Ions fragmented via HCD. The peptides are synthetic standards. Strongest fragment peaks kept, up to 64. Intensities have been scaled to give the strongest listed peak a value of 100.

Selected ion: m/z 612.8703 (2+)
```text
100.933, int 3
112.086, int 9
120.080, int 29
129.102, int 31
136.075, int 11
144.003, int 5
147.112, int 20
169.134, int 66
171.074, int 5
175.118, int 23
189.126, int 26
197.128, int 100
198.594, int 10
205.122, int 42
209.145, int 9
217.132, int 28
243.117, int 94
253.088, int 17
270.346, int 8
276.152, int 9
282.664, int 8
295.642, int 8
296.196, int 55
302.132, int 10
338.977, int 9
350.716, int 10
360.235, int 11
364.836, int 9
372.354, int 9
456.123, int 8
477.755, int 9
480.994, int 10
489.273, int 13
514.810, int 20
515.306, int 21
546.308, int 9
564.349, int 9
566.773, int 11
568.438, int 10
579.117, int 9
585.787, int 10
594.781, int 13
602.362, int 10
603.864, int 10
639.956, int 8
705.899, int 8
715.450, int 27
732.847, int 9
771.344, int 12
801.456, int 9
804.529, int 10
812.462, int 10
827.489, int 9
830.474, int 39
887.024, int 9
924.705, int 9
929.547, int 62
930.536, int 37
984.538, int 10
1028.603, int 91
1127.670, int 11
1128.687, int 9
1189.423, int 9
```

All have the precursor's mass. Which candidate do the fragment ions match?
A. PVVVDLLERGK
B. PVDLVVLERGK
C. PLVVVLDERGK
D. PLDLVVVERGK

A
b and y ions with a match: 13 for A, 9 for B, 5 for C and 5 for D.

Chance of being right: 0.99
Assigned peaks: 112.086 is immonium R-NH3 | 129.102 is y1-H2O | 147.112 is y1 | 169.134 is a2 | 197.128 is b2 | 296.196 is b3 | 360.235 is y3 | 489.273 is y4 | 514.810 is y9++ | 564.349 is y10++ | 602.362 is y5 | 603.864 is prec-H2O++ | 715.450 is y6 | 812.462 is y7-H2O | 830.474 is y7 | 929.547 is y8 | 1028.603 is y9 | 1127.670 is y10